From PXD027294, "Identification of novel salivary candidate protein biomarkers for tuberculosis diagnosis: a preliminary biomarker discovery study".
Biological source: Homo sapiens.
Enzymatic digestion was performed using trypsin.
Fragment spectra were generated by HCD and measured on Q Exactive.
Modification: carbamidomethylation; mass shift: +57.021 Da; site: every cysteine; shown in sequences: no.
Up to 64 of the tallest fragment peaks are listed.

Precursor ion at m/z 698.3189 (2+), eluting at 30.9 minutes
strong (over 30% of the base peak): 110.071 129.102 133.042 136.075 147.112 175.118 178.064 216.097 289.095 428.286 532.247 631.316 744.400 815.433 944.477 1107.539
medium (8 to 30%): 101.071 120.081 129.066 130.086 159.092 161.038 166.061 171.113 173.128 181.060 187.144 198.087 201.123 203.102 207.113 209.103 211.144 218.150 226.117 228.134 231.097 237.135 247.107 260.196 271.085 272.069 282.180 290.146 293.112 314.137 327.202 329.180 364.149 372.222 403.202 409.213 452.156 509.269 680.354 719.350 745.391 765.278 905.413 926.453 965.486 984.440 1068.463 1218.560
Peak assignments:
175.12,y1
403.20,y3
532.25,y4
631.32,y5
744.40,y6
815.43,y7
944.48,y8
1107.54,y9
289.10,b2
452.16,b3
1218.56,y10-NH3
271.09,b2-H2O
272.07,b2-NH3
133.04,a1
293.11,int(YE)
364.15,int(YEA)
101.07,imm Q
136.08,imm Y
Candidates, best first: {"CQYEALVENNR": "99%"}
Chemical formula: C57H90N18O21S; Precursor mass error: -1.2 ppm; Share of listed intensity explained: 42%; Bonds covered: 8 of 10; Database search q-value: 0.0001; Protein: Keratin, type I cuticular Ha6 (KRT36, O76013); Residues the ladder does not order: C1-Q2